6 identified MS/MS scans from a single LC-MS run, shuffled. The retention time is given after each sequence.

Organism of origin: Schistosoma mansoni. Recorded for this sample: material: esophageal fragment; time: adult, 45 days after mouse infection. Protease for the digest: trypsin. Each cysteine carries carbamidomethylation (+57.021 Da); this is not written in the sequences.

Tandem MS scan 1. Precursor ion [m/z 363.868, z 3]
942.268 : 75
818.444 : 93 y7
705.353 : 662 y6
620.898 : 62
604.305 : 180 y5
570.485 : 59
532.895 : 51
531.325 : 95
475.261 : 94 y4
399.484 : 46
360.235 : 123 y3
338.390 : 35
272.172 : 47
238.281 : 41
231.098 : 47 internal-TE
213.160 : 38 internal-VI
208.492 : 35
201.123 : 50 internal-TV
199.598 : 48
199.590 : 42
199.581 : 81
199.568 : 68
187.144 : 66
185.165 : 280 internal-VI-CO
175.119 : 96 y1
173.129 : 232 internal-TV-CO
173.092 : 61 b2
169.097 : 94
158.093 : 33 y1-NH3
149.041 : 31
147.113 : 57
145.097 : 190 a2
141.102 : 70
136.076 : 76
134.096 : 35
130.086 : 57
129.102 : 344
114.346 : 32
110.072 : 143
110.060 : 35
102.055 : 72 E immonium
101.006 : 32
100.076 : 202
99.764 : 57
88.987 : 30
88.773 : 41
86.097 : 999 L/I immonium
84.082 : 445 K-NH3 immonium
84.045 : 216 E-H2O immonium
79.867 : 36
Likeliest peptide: ATVITEDGKR
Confidence: very strong
Not ruled out: none
Eluted at 18.6 min

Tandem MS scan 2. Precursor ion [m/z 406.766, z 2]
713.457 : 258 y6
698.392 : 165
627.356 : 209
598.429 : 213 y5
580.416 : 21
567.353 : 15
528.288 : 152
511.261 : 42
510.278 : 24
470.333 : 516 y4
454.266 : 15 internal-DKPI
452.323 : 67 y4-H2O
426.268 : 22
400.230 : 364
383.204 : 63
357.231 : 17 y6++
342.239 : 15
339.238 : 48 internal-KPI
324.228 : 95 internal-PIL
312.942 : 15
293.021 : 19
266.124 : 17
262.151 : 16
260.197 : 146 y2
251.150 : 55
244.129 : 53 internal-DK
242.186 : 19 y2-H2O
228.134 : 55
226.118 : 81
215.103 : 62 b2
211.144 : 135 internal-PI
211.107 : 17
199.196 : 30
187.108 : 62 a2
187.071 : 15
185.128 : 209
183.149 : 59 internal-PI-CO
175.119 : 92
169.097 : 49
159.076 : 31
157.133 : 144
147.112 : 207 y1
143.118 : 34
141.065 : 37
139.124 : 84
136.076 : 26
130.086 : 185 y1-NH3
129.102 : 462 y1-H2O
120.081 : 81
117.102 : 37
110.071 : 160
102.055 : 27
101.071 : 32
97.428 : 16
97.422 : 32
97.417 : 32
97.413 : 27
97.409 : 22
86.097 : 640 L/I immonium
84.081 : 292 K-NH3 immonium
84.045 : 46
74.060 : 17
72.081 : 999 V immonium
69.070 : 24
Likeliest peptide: VDKPILK
Confidence: very strong
Not ruled out: none
Probable second peptide in the scan: IAVQPQR/2 at m/z 406.24, with y1 (175.119), b2 (185.128), y3 (400.230), y4 (528.288), y5 (627.356), y6 (698.392)
Eluted at 21.3 min

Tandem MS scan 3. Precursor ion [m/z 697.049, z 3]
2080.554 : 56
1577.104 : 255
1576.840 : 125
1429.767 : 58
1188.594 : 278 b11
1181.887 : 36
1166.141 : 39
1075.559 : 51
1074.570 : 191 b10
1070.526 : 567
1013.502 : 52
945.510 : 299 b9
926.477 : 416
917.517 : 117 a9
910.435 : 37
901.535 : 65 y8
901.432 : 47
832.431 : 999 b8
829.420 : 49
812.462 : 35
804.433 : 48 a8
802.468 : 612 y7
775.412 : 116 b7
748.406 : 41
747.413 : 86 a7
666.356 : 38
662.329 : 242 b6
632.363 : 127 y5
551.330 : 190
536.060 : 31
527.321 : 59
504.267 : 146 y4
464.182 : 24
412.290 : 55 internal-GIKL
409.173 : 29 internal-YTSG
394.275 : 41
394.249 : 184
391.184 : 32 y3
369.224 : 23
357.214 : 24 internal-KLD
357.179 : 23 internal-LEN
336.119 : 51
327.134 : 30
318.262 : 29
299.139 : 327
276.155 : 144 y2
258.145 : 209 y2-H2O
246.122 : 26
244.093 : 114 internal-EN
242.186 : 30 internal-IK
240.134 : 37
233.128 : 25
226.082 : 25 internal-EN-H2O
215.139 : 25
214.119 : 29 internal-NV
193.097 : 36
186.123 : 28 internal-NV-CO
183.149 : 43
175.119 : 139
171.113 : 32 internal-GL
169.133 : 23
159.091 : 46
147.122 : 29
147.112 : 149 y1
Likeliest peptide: RPYTSGLGLENVGIKLDEK
Confidence: very strong
Not ruled out: none
Probable second peptide in the scan: YYDGYENIGSPYDTFKR/3 at m/z 696.65, with y1 (175.119), b2 (327.134), y4 (551.330), y5 (666.356), y6 (829.420), y7 (926.477), y8 (1013.502), y9 (1070.526)
Eluted at 49.6 min

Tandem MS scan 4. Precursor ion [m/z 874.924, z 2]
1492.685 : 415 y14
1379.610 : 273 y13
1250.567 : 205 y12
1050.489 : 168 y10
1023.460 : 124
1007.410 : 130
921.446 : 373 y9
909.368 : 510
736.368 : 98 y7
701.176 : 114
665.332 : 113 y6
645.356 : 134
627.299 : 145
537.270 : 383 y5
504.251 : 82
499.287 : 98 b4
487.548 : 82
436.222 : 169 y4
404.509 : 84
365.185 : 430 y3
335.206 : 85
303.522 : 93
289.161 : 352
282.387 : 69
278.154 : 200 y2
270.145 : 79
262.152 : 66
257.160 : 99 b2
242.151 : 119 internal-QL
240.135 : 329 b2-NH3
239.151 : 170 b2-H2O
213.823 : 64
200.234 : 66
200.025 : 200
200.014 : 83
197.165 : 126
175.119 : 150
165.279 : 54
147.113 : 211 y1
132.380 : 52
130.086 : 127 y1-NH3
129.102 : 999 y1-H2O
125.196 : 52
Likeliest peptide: KQLEEAENAAQTASMK
Confidence: very strong
Not ruled out: none
Eluted at 30.9 min

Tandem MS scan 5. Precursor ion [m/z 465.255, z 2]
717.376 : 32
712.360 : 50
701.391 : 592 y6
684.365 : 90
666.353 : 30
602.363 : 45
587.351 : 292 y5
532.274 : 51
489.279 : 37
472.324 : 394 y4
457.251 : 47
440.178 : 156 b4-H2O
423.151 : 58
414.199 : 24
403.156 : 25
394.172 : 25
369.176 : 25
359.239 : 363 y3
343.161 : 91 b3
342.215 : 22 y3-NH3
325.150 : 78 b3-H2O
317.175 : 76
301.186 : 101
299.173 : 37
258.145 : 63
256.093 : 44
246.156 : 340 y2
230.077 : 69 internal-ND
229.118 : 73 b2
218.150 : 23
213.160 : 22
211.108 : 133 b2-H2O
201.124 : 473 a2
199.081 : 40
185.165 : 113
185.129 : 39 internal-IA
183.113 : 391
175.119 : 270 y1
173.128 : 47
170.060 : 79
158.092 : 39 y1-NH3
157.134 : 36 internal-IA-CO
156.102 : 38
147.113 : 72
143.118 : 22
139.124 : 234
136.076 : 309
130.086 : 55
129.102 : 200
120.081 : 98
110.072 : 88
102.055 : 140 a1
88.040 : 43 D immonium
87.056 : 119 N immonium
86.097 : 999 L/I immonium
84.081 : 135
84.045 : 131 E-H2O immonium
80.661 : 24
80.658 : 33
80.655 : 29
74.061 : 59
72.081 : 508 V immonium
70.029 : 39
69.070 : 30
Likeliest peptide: EVNDLIAR
Confidence: very strong
Not ruled out: none
Eluted at 34.3 min

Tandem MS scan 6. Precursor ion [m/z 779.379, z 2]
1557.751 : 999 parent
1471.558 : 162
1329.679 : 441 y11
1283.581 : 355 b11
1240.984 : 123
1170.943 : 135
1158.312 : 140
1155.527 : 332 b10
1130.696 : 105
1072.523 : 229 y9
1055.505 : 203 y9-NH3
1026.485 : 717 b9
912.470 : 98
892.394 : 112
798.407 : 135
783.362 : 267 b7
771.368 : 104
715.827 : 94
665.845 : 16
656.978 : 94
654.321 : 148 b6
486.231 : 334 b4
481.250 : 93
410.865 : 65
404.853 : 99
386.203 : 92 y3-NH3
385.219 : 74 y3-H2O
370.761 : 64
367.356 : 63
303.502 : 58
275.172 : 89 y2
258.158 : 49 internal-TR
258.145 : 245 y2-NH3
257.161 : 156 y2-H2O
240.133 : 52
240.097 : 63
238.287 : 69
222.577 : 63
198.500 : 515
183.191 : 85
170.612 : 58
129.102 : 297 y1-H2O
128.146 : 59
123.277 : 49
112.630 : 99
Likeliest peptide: (ac)-ADTRPAEKDEQQK
Confidence: very strong
Not ruled out: none
Eluted at 15.7 min